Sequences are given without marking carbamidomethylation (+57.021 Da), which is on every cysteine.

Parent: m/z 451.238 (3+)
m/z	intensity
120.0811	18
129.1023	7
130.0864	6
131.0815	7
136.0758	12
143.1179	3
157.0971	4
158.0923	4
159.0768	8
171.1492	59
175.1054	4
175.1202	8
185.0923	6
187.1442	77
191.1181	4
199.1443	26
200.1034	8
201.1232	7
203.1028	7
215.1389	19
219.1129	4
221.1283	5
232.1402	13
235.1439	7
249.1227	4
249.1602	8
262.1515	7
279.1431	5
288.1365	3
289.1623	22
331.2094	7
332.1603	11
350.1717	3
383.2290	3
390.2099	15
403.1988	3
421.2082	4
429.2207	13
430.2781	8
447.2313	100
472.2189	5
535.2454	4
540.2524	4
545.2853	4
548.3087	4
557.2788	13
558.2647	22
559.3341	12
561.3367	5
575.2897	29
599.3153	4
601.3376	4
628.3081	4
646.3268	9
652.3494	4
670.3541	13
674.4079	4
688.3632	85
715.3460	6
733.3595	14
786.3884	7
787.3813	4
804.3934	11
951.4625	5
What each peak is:
mz,ion
175.1202,y1 +R
232.1402,y2 +G
289.1623,y3 +G
390.2099,y4 +T
447.2313,y5 +G
575.2897,y6 +Q
646.3268,y7 +A
733.3595,y8 +S
804.3934,y9 +A
951.4625,y10 +F
199.1443,b2 +VV
548.3087,b5 +TTF
158.0923,y1-NH3
429.2207,y5-H2O
557.2788,y6-H2O
558.2647,y6-NH3
279.1431,y6-H2O^2
715.3460,y8-H2O
786.3884,y9-H2O
383.2290,b4-H2O
601.3376,b6-H2O
688.3632,b7-H2O
171.1492,a2
131.0815,int AS-CO
159.0768,int AS
185.0923,int TT-H2O
191.1181,int FA-CO
200.1034,int AQ
201.1232,int VT
203.1028,int TT
219.1129,int FA
221.1283,int TF-CO
249.1227,int TF
332.1603,int TTF-H2O
350.1717,int TTF
421.2082,int TTFA
120.0811,imm. F
Best match: VVTTFASAQGTGGR
Probability: 0.99
PTMs: none | Intensity explained: 70% | Cleavages seen: 11 of 13

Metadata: Derived from Homo sapiens. The proteins were cleaved with trypsin. Fragmentation technique: HCD.